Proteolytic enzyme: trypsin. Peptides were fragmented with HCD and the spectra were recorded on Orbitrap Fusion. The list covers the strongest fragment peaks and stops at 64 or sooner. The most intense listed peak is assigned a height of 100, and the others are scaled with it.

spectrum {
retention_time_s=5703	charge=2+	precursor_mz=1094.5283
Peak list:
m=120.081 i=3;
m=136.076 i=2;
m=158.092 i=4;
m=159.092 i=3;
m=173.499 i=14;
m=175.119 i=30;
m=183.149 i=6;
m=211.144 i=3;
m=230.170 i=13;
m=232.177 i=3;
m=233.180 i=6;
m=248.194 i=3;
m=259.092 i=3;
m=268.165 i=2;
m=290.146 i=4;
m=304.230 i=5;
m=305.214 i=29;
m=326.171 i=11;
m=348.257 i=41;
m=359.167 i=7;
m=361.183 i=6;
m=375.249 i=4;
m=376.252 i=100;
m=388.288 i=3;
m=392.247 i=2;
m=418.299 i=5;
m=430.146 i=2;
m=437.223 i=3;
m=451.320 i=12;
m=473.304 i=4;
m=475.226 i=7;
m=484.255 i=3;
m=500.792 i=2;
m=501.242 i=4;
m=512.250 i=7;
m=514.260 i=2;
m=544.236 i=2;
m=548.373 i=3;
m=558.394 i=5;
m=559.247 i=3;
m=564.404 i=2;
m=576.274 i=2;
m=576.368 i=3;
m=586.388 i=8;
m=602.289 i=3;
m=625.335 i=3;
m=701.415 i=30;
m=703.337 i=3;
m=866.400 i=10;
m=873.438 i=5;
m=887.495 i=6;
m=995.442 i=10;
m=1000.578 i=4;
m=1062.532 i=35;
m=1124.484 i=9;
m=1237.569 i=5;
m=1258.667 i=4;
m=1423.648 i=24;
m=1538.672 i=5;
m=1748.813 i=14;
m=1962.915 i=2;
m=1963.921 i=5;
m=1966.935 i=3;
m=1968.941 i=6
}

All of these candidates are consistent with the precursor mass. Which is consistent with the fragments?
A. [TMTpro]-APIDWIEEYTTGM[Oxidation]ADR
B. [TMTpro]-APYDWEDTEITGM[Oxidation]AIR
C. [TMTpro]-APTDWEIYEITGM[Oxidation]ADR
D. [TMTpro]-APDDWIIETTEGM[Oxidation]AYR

A, sequence [TMTpro]-APIDWIEEYTTGM[Oxidation]ADR. Looking at matched b and y ions, we get 10 for A, 3 for B, 5 for C and 3 for D.

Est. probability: 99%
Marked peaks:
- y1, 175.12
- y2, 290.15
- y3, 361.18
- b1, 376.25
- b2, 473.30
- b3, 586.39
- b4, 701.42
- b5, 887.50
- b6, 1000.58
- b8, 1258.67
- y1-NH3, 158.09
- y5-CH4SO, 501.24
- y6-CH4SO, 602.29
- y7-CH4SO, 703.34
- y8-CH4SO, 866.40
- y9-CH4SO, 995.44
- y10-CH4SO, 1124.48
- y11-CH4SO, 1237.57
- y12-CH4SO, 1423.65
- y13-CH4SO, 1538.67
- y15-CH4SO, 1748.81
- a1, 348.26
- a3, 558.39
- precursor-CH4SO^2, 1062.53
- internal PI-CO, 183.15
- internal PI, 211.14
- internal EE, 259.09
- internal PID, 326.17
- internal PIDW, 512.25
- internal DWIE, 544.24
- internal PIDWI, 625.34
- Imm-Y, 136.08
- Imm-W, 159.09
- intact tag, 305.21